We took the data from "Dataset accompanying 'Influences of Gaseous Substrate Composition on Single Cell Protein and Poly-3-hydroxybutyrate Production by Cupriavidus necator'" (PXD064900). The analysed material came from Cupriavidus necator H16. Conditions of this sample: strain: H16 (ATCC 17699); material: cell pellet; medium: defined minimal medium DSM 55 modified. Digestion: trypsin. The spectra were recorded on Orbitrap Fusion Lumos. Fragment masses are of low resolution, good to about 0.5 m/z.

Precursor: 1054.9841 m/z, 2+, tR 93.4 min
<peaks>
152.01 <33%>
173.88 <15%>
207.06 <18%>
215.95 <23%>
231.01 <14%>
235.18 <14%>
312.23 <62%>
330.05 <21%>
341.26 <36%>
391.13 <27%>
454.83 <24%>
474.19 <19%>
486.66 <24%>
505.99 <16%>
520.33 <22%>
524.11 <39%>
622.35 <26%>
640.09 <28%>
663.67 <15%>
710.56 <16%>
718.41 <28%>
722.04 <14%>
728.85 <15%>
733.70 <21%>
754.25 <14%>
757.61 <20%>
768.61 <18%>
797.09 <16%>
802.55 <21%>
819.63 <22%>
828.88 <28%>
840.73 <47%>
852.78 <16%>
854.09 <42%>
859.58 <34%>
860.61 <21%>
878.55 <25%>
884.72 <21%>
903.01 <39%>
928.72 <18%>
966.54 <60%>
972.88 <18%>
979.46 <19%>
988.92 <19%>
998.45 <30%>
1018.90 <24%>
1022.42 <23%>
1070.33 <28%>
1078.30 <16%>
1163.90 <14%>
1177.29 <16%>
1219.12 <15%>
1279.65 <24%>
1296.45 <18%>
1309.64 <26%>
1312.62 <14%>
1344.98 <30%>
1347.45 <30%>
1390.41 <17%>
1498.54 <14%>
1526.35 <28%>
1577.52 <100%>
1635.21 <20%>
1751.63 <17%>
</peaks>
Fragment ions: 1078.30 is y10; 1347.45 is y13; 1577.52 is y15; 998.45 is y19^2; 859.58 is b8; 330.05 is y3-NH3; 391.13 is a4; 860.61 is b8+i
Candidate: LAAYLTEPGDDDDIDTGTAR
Conf.: 90%
Molecular formula: C88H137N23O37
Calculated monoisotopic mass: 2107.9546 Da
Mass error: -0.4 ppm
Explained intensity: 18%
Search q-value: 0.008
Protein's organism: Cupriavidus necator
Measured neutral mass: 2107.954 Da